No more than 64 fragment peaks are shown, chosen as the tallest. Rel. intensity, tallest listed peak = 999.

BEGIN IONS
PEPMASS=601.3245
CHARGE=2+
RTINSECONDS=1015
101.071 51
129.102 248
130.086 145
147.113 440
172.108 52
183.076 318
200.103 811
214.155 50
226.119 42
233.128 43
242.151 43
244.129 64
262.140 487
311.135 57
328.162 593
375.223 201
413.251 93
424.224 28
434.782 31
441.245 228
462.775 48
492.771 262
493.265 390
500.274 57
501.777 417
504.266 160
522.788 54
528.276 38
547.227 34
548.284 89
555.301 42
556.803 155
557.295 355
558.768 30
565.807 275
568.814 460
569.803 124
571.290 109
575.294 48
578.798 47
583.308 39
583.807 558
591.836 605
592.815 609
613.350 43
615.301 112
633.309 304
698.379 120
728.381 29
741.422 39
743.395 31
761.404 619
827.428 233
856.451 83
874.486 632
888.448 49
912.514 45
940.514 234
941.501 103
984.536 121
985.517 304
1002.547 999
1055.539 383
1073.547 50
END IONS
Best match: AQQIKEEIDK (confidence 0.99)
Bond coverage: 9 of 9
Order not fixed by the main ion series: none
Fragment ions:
m/z 101.071: immonium Q
m/z 129.102: y1-18
m/z 130.086: y1-17
m/z 147.113: y1
m/z 172.108: a2
m/z 183.076: b2-17
m/z 200.103: b2
m/z 214.155: int. QI-28
m/z 242.151: int. QI
m/z 244.129: y2-18
m/z 262.140: y2
m/z 311.135: b3-17
m/z 328.162: b3
m/z 375.223: y3
m/z 413.251: a4
m/z 441.245: b4
m/z 492.771: y8-18(2+)
m/z 493.265: y8-17(2+)
m/z 500.274: int. IKEE
m/z 501.777: y8(2+)
m/z 504.266: y4
m/z 528.276: b9(2+)
m/z 556.803: y9-18(2+)
m/z 557.295: y9-17(2+)
m/z 565.807: y9(2+)
m/z 592.815: precursor-17(2+)
m/z 615.301: y5-18
m/z 633.309: y5
m/z 698.379: b6
m/z 743.395: y6-18
m/z 761.404: y6
m/z 827.428: b7
m/z 874.486: y7
m/z 912.514: a8
m/z 940.514: b8
m/z 984.536: y8-18
m/z 985.517: y8-17
m/z 1002.547: y8
m/z 1055.539: b9

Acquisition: The spectra were recorded with HCD fragmentation. The sample consists of synthetic peptides.